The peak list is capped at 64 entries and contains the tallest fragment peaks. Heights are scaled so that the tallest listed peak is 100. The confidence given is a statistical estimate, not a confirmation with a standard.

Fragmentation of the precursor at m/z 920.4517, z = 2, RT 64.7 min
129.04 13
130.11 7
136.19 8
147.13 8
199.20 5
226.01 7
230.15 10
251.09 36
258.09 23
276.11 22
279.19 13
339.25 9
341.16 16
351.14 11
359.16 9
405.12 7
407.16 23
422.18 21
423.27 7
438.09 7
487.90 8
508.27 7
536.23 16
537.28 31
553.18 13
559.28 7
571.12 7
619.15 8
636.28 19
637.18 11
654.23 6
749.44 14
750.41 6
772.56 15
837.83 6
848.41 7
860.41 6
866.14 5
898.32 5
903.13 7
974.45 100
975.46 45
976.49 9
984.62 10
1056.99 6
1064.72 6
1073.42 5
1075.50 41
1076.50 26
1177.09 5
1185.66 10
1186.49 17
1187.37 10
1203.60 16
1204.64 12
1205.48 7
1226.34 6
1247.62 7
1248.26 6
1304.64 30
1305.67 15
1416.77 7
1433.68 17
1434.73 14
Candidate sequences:
1. MFQETQTPQLVDAGFK 99%
Molecular formula: C82H126N20O26S | Mass error: +0.8 ppm | Bond coverage: 12 of 15 | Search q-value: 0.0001 | Precursor neutral mass: 1838.889 Da | Stretches of unproven order: M1-F2, P8-Q9, G14-F15
Explained peaks: 129.04 y1-H2O, 147.13 y1, 251.09 a2, 276.11 y2-H2O, 279.19 b2, 351.14 y3, 405.12 y4-NH3, 407.16 b3, 422.18 y4, 423.27 y4 13C, 487.90 y9²⁺, 508.27 a4, 536.23 b4, 537.28 y5, 619.15 b5-H2O, 636.28 y6, 749.44 y7, 750.41 y7 13C, 772.56 y14-H2O²⁺, 848.41 b7-H2O, 860.41 y8-NH3, 974.45 y9, 975.46 y9 13C, 1073.42 b9-H2O, 1075.50 y10, 1076.50 y10 13C, 1185.66 y11-H2O, 1186.49 b10-H2O, 1187.37 b10-H2O 13C, 1203.60 y11, 1204.64 y11 13C, 1304.64 y12, 1305.67 y12 13C, 1416.77 y13-NH3, 1433.68 y13, 1434.73 y13 13C

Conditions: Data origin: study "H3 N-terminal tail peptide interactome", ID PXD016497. The analysed material came from Xenopus laevis. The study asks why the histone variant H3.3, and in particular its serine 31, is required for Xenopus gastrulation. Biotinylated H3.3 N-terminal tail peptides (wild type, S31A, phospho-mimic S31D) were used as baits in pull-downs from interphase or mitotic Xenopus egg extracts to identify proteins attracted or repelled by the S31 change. The sample: material: egg extract; extract: biotinylated H3.3 N-terminal tail peptide pull-down, streptavidin beads. enzyme=trypsin. Run on Orbitrap Fusion, fragmented with HCD. Fragment masses are of low resolution, good to about 0.5 m/z.